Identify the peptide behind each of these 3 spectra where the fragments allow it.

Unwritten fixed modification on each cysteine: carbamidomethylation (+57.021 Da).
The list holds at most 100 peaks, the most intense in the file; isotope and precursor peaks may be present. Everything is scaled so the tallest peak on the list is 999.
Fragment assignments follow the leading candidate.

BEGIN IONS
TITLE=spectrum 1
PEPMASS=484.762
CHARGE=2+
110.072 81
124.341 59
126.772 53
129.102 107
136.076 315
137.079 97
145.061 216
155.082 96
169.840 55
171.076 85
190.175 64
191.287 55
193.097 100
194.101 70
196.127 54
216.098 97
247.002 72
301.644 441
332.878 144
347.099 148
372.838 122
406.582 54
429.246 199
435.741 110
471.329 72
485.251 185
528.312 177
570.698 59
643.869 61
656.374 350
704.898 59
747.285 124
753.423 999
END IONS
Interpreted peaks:
y9: 753.42
y8: 656.37
b2: 145.06
y5: 429.25
y6: 528.31
y1-H2O: 129.10
b3: 216.10
internal-PG: 155.08
Proposed sequence: SGAPGAVGPAGK
Confidence in the match: 90%
Modifications: none | Backbone bonds with an ion: 5 of 11 | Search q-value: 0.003 | From protein: Collagen type I alpha 2 L homeolog isoform X1 (col1a2.L, A0A1L8FVR5) | Position in protein: 958-969 | Measured neutral mass: 967.509 Da | Specificity: one end was not made by the enzyme

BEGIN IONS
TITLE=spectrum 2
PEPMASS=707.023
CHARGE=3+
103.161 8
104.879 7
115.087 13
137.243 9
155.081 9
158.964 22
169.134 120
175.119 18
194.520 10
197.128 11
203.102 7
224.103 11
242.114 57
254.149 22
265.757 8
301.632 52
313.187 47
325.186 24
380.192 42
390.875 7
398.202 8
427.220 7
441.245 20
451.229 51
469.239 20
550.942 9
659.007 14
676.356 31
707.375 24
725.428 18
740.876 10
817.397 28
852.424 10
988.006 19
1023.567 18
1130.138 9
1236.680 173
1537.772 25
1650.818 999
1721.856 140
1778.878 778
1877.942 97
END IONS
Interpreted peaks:
y16: 1650.82
y18: 1778.88
y12: 1236.68
y17: 1721.86
internal-PV-CO: 169.13
y19: 1877.94
b3: 242.11
b6-H2O: 451.23
b5-H2O: 380.19
y13++: 676.36
y16-NH3++: 817.40
y15: 1537.77
internal-PVGA: 325.19
internal-GPV: 254.15
a6: 441.25
b6: 469.24
y20++: 988.01
y1: 175.12
y10: 1023.57
y7: 725.43
y20+++: 659.01
b3-H2O: 224.10
internal-PV: 197.13
y17-H2O++: 852.42
y14++: 740.88
internal-GP: 155.08
b5: 398.20
Proposed sequence: SGPVGAP(+15.99)GEDGRP(+15.99)GQP(+15.99)GPIGIR
Confidence in the match: 70%
Measured neutral mass: 2118.047 Da

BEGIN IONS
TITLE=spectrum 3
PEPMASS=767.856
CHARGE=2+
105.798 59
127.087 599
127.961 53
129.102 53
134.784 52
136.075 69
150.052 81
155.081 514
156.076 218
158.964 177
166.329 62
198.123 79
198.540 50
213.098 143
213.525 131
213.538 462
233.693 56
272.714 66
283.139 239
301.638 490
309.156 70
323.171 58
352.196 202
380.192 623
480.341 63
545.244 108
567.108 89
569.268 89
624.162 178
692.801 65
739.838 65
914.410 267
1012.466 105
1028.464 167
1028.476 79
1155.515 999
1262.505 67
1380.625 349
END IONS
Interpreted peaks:
a2: 127.09
b2: 155.08
y15: 1380.63
y1: 156.08
y2: 213.10
y5: 545.24
b4: 309.16
Proposed sequence: GPPGSPGSPGAQGFQGH
Confidence in the match: 80%
Measured neutral mass: 1533.697 Da

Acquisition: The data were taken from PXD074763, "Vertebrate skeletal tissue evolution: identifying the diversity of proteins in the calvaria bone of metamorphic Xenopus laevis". Organism(s): Xenopus laevis. Digestion of the proteins employed trypsin. What were the spectra measured on? Q Exactive HF-X. The software merged each recognised isotope cluster into one peak at charge 1.